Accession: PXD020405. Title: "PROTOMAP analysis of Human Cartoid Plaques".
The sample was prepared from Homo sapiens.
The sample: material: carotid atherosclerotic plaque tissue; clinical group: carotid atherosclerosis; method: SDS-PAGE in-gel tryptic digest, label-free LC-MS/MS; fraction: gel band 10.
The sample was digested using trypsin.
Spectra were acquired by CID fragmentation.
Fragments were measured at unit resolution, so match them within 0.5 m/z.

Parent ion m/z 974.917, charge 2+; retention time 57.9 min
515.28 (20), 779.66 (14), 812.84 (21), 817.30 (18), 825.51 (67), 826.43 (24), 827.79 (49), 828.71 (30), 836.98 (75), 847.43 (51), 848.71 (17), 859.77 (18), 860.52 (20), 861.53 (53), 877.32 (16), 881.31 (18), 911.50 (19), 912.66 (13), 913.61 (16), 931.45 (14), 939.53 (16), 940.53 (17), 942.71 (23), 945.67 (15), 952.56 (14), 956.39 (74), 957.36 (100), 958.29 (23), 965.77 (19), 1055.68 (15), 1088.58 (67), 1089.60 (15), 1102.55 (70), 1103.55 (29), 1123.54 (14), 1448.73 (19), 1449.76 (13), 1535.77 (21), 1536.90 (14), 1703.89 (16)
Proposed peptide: no peptide assigned
Precursor neutral mass: 1947.819 Da